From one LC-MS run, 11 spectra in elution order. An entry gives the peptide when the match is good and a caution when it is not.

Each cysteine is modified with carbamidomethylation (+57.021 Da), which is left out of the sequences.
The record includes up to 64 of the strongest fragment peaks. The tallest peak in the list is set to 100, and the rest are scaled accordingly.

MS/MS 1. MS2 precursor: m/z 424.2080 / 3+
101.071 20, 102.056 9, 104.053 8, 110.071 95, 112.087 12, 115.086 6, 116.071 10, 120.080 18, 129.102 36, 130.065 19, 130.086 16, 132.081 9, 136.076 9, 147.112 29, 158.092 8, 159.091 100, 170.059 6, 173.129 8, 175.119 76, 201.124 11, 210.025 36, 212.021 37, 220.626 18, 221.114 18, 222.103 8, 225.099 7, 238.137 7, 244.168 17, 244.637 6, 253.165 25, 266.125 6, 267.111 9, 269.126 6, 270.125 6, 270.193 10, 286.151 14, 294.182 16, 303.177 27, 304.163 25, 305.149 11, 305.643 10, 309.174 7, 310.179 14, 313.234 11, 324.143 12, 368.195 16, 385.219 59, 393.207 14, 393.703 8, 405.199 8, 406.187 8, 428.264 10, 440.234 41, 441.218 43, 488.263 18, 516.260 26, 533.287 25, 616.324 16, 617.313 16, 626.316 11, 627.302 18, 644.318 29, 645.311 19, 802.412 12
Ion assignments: 159.091 = imm W | 110.071 = imm H | 175.119 = y1 | 385.219 = b3 | 441.218 = y3 | 644.318 = b5 | 516.260 = b4 | 304.163 = y2 | 253.165 = b2-NH3 | 101.071 = imm Q | 627.302 = y4 | 488.263 = a4 | 221.114 = y3 2+ | 368.195 = b3-NH3 | 616.324 = a5 | 286.151 = y2-H2O | 112.087 = imm R-NH3 | 324.143 = int. WH | 626.316 = b5-H2O | 305.643 = y4-NH3 2+ | 270.193 = b2 | 267.111 = int. HQ(deam) | 104.053 = imm M | 158.092 = y1-NH3
Best hit: IRDMQWHQ(deam)R, probability 75% or IRDMQ(deam)WHQR, probability 15%
The doubt is over which residue is modified.
Organism: Mus musculus

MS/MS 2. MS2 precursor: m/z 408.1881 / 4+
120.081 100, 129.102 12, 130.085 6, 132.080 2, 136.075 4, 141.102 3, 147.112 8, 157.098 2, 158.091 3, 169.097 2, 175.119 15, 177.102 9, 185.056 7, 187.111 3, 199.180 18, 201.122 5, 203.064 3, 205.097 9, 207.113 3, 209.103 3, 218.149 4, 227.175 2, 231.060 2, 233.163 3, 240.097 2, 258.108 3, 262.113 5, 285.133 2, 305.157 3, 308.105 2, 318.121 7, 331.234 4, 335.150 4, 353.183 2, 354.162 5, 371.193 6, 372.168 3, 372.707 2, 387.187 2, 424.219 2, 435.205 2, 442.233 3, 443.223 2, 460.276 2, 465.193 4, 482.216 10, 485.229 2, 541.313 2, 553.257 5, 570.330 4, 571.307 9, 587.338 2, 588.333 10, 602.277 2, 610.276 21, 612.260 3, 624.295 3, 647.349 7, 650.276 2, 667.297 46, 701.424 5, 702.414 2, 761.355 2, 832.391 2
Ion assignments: 120.081 = imm F | 129.102 = y1-H2O | 147.112 = y1 | 130.085 = y1-NH3 | 136.075 = imm Y | 372.168 = int. SFH | 624.295 = y5 | 203.064 = a2 | 761.355 = y6 | 485.229 = y8 2+ | 602.277 = y10 2+ | 387.187 = y3-NH3 | 231.060 = b2 | 832.391 = y7
Best hit: DDVPSFHAHGYQEK, probability 95%
Elemental formula: C72H100N20O24 | Calculated monoisotopic mass: 1628.7219 Da | Cleavages seen: 7 of 13 | Organism: Mus musculus | Cleavage: one end was not made by the enzyme | Order not shown by the fragments: V3-P4, S5-F6, G10-E13

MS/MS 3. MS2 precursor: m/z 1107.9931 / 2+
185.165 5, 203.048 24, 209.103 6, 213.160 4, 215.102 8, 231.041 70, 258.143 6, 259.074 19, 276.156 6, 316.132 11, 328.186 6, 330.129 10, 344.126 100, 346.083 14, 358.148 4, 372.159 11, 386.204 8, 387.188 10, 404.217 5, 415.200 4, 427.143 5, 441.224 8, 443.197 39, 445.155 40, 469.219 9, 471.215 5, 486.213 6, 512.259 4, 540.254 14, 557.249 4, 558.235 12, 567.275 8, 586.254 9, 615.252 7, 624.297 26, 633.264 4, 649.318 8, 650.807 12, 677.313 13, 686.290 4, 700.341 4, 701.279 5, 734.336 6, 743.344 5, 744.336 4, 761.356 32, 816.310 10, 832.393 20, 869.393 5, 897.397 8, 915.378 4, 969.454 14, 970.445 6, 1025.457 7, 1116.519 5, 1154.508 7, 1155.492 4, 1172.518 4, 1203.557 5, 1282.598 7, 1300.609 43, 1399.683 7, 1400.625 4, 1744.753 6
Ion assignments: 1300.609 = y11 | 445.155 = int. VDDD | 761.356 = y6 | 624.297 = y5 | 832.393 = y7 | 259.074 = b2 | 540.254 = int. PSFHA | 969.454 = y8 | 677.313 = int. PSFHAH | 650.807 = y11 2+ | 372.159 = b3 | 816.310 = b7 | 387.188 = y3-NH3 | 330.129 = int. VDD | 469.219 = int. PSFH | 586.254 = b5 | 386.204 = y3-H2O | 567.275 = y4 | 1025.457 = y18-H2O 2+ | 1399.683 = y12 | 1282.598 = y11-H2O | 258.143 = y2-H2O | 970.445 = y17-NH3 2+ | 486.213 = int. HGYQ | 276.156 = y2 | 1744.753 = y15 | 328.186 = int. IVD | 404.217 = y3 | 743.344 = y6-H2O | 1203.557 = y10 | 701.279 = b6 | 1116.519 = y9 | 358.148 = int. HGY | 700.341 = y12 2+ | 915.378 = b8 | 744.336 = y6-NH3
Best hit: M(ox)E(-h2o)IVDDDVPSFHAHGYQEK, probability 90%
Elemental formula: C97H139N25O33S | Calculated monoisotopic mass: 2213.9688 Da | Cleavages seen: 16 of 18 | Organism: Mus musculus | Order not shown by the fragments: M1-E2, E18-K19

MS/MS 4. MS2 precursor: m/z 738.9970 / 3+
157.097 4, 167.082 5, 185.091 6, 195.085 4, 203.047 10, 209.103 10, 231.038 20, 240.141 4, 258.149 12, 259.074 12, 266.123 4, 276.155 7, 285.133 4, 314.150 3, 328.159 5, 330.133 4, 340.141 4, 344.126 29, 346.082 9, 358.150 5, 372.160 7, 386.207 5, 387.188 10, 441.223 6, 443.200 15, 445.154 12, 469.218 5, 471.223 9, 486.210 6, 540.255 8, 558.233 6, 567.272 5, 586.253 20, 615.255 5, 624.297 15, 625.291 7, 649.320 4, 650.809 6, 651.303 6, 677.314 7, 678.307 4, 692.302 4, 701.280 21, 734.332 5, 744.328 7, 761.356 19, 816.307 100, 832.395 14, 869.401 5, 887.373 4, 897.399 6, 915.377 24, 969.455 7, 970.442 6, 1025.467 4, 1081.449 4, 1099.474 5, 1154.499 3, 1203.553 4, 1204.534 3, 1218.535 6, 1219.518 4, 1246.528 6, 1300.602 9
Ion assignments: 816.307 = b7 | 915.377 = b8 | 701.280 = b6 | 586.253 = b5 | 761.356 = y6 | 443.200 = int. SFHA | 624.297 = y5 | 832.395 = y7 | 445.154 = int. VDDD | 259.074 = b2 | 209.103 = int. HA | 387.188 = y3-NH3 | 471.223 = b4 | 1300.602 = y11 | 540.255 = int. PSFHA | 276.155 = y2 | 969.455 = y8 | 372.160 = b3 | 677.314 = int. PSFHAH | 744.328 = y6-NH3 | 486.210 = int. HGYQ | 1218.535 = a11 | 1246.528 = b11 | 650.809 = y11 2+ | 185.091 = int. PS | 970.442 = y17-NH3 2+ | 567.272 = y4 | 469.218 = int. PSFH | 358.150 = int. HGY | 167.082 = int. PS-H2O | 386.207 = y3-H2O | 157.097 = int. PS-CO | 1203.553 = y10 | 1081.449 = b10-H2O | 1025.467 = y18-H2O 2+ | 266.123 = int. AHG | 285.133 = int. FH | 195.085 = int. HG | 692.302 = b12 2+
Best hit: M(ox)E(-h2o)IVDDDVPSFHAHGYQEK, probability 90%
Elemental formula: C97H139N25O33S | Calculated monoisotopic mass: 2213.9688 Da | Cleavages seen: 14 of 18 | Organism: Mus musculus | Order not shown by the fragments: M1-E2, S10-F11, Y16-Q17, E18-K19

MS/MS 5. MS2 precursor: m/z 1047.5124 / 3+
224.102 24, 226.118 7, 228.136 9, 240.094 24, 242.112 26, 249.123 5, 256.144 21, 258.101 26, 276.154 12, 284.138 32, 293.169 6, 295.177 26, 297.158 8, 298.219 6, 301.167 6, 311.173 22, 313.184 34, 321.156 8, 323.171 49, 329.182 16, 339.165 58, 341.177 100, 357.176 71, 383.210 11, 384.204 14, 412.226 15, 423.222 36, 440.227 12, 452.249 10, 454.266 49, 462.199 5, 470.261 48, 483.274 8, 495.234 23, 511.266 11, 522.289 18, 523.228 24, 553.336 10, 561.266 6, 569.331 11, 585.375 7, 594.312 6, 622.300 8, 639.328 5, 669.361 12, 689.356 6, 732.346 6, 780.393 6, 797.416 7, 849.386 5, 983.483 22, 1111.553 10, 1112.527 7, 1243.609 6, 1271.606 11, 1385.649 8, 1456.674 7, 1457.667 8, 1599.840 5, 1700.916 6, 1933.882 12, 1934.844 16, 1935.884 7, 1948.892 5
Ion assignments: 357.176 = b4 | 339.165 = b4-H2O | 470.261 = b5 | 423.222 = y3 | 240.094 = b3-H2O | 983.483 = y8 | 522.289 = y4 | 329.182 = a4 | 440.227 = int. GPWV | 669.361 = y5 | 276.154 = y2 | 1933.882 = y16 | 1271.606 = y10 | 569.331 = b6 | 383.210 = int. PWV | 452.249 = b5-H2O | 1457.667 = y12 M+1 | 1385.649 = y11 | 226.118 = int. AGP | 797.416 = y6 | 1456.674 = y12 | 780.393 = y6-NH3 | 462.199 = int. GEQF
Best hit: (ac)-AGSVLVQAGPWVGYEQANCKGEQFVFEK, probability 40%

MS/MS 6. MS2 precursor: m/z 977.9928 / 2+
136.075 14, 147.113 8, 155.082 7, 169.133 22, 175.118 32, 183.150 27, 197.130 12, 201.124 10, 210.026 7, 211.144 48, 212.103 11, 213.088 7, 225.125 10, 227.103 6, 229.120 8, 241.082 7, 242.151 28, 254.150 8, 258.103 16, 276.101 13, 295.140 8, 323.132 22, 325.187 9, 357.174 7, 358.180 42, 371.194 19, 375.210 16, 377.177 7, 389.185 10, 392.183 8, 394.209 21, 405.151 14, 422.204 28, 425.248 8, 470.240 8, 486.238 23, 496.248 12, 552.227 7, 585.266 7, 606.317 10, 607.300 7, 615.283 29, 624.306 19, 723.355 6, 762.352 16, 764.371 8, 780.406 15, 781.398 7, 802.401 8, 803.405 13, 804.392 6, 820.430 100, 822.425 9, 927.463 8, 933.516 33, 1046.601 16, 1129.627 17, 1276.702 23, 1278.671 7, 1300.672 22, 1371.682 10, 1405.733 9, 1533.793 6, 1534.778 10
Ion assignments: 820.430 = y8 | 358.180 = b3 | 933.516 = y9 | 175.118 = y1 | 615.283 = b5 | 1276.702 = y12-CH4SO | 486.238 = b4 | 624.306 = y6 | 762.352 = b6 | 1046.601 = y10 | 803.405 = y8-NH3 | 496.248 = y4 | 1371.682 = b12-NH3 | 325.187 = int. PVGA | 254.150 = int. PVG
Best hit: (ac)-LAMQEFM(ox)ILPVGASSFR, probability 90%
Elemental formula: C88H139N21O25S2 | Calculated monoisotopic mass: 1953.9692 Da | Cleavages seen: 10 of 16 | Order not shown by the fragments: L1-M3, P10-V11, G12-A13, S14-F16

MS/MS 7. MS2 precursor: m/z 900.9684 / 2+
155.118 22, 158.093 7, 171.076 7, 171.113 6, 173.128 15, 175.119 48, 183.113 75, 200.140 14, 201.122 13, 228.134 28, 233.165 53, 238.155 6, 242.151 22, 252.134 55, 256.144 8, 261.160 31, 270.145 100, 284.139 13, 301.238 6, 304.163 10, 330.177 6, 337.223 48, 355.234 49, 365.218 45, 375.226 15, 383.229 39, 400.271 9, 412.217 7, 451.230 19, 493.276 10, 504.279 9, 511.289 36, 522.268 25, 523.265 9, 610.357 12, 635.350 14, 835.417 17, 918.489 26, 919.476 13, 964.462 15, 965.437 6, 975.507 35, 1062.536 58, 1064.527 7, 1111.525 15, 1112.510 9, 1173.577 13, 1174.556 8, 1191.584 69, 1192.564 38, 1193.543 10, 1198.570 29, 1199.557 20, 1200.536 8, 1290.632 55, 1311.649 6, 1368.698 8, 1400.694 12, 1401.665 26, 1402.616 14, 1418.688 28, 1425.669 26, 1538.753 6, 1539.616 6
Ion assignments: 270.145 = b3 | 183.113 = b2 | 1191.584 = y10 | 1062.536 = y9 | 1290.632 = y11 | 252.134 = b3-H2O | 355.234 = a4 | 175.119 = y1 | 365.218 = b4-H2O | 383.229 = b4 | 511.289 = b5 | 975.507 = y8 | 228.134 = int. QV | 1418.688 = y12 | 918.489 = y7 | 1401.665 = y12-NH3 | 522.268 = y4 | 242.151 = a3 | 155.118 = a2 | 451.230 = y3 | 173.128 = int. SI-CO | 200.140 = int. QV-CO | 635.350 = y5 | 201.122 = int. SI | 1173.577 = y10-H2O | 284.139 = int. PW | 610.357 = b6 | 1400.694 = y12-H2O | 304.163 = y2 | 493.276 = b5-H2O | 523.265 = y9-NH3 2+ | 256.144 = int. PW-CO | 1174.556 = y10-NH3 | 158.093 = y1-NH3
Best hit: (+26)-VGSIQVESGPWLAFER, probability 90%
Calculated monoisotopic mass: 1799.9206 Da | Cleavages seen: 13 of 15 | Organism: Mus musculus | Order not shown by the fragments: V1-G2, P10-W11

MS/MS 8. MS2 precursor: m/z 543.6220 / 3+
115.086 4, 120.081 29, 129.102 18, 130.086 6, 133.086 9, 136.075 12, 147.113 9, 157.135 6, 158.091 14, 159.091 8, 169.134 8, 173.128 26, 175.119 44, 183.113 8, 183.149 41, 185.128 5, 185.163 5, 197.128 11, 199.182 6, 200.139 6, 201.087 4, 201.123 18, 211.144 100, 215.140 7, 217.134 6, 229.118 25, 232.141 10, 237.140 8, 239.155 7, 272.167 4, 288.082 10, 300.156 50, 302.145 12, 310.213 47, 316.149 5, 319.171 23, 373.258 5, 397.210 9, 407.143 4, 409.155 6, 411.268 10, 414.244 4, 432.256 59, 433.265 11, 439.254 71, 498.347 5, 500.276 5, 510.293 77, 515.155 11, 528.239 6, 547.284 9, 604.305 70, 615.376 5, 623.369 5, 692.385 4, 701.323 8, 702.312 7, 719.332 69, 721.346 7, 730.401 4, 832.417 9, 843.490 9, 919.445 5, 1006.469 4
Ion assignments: 211.144 = b2 | 510.293 = b5 | 439.254 = b4 | 604.305 = y6 | 719.332 = y7 | 432.256 = y4 | 300.156 = int. AVE | 310.213 = b3 | 175.119 = y1 | 183.149 = a2 | 173.128 = int. LS-CO | 229.118 = int. VE | 319.171 = y3 | 201.123 = int. LS | 158.091 = y1-NH3 | 302.145 = y3-NH3 | 232.141 = y2 | 288.082 = int. DGD | 547.284 = y5 | 832.417 = y8 | 701.323 = y7-H2O | 183.113 = int. LS-H2O | 702.312 = y7-NH3 | 157.135 = int. AL-CO | 185.128 = int. AL | 919.445 = y9 | 623.369 = b6 | 316.149 = int. SLD | 201.087 = int. EA | 1006.469 = y10 | 414.244 = y4-H2O
Best hit: (+26)-LAVEALSSLDGDLSGR, probability 90%
Calculated monoisotopic mass: 1627.8417 Da | Cleavages seen: 14 of 15 | Organism: Mus musculus | Order not shown by the fragments: L1-A2

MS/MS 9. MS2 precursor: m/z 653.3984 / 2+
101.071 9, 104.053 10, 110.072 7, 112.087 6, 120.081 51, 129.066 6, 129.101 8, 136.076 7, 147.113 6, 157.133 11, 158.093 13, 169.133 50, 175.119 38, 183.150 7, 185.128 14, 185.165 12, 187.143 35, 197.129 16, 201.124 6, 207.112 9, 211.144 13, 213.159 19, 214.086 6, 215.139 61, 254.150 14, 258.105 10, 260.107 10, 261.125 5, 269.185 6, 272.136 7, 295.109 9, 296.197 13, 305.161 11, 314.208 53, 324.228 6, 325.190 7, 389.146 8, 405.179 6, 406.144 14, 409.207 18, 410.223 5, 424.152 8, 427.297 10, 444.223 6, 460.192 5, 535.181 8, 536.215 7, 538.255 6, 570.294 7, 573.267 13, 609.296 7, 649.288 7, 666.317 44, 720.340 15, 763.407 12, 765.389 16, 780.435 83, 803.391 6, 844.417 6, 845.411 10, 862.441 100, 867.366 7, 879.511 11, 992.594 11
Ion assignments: 780.435 = y7 | 215.139 = b2 | 314.208 = b3 | 175.119 = y1 | 187.143 = a2 | 197.129 = b2-H2O | 158.093 = y1-NH3 | 296.197 = b3-H2O | 763.407 = y7-NH3 | 992.594 = y9 | 879.511 = y8 | 427.297 = b4 | 272.136 = y2 | 570.294 = y5 | 324.228 = int. PLL | 112.087 = imm R-NH3
Best hit: TLVLVPLLANN(-nh3)R, probability 45% or TLVLVPLLAN(-nh3)NR, probability 30%
The doubt is over which residue is modified.

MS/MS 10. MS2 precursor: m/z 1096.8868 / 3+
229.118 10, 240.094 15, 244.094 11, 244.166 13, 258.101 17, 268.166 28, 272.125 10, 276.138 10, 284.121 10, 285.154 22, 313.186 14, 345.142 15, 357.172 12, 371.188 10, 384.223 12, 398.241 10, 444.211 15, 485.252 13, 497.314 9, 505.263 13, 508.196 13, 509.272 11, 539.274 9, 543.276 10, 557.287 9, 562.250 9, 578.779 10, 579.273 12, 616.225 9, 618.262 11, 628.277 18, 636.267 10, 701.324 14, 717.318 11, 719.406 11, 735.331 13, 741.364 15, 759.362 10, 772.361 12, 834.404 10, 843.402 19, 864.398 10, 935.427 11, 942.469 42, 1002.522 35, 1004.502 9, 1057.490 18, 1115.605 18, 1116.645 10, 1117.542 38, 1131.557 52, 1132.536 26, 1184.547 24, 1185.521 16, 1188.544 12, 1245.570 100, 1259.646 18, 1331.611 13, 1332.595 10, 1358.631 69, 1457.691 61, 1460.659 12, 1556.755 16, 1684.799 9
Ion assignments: 1131.557 = y10 | 268.166 = b3-H2O | 1259.646 = y11 | 505.263 = y4 | 935.427 = y8 | 759.362 = y6-H2O | 864.398 = y7 | 543.276 = b5 | 834.404 = y14-NH3 2+
Best hit: VSVEQIANVVLYSSDYYVKPVASE(me)ETQEK, probability 20% or VSVEQIANVVLYSSDYYVKPVASEE(me)TQEK, probability 20%
The doubt is over which residue is modified.

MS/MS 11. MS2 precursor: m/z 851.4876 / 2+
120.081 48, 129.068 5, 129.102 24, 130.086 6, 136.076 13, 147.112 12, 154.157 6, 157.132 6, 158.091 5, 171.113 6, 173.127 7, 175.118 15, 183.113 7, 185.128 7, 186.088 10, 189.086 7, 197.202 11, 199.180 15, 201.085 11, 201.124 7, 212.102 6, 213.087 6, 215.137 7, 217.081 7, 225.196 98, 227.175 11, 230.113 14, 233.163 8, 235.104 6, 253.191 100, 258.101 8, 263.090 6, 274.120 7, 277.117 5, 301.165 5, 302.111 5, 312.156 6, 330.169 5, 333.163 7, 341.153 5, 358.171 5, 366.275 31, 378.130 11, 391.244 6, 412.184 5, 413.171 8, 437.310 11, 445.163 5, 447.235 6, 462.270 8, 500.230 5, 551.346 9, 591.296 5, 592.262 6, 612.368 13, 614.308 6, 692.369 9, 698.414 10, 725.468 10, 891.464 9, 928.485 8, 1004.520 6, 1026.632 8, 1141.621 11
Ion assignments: 253.191 = b2 | 225.196 = a2 | 120.081 = imm F | 366.275 = b3 | 129.102 = y1-H2O | 199.180 = int. LL-CO | 230.113 = int. QT | 147.112 = y1 | 201.085 = int. EA | 437.310 = b4 | 227.175 = int. LL | 698.414 = b6 | 186.088 = int. AN | 891.464 = y8 | 692.369 = y6 | 551.346 = b5 | 462.270 = y4 | 185.128 = int. LA | 212.102 = int. QT-H2O | 130.086 = y1-NH3 | 157.132 = int. LA-CO | 391.244 = y3 | 158.091 = int. AN-CO
Best hit: (+26)-ILLANFLAQTEALMK, probability 90%
Calculated monoisotopic mass: 1700.9535 Da | Cleavages seen: 10 of 14 | Order not shown by the fragments: I1-L2, A8-Q9, T10-E11, L13-M14

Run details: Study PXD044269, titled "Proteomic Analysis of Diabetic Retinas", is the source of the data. The sample is from Mus musculus. For digestion, trypsin was used. Instrument and fragmentation method: LTQ Orbitrap Velos, HCD.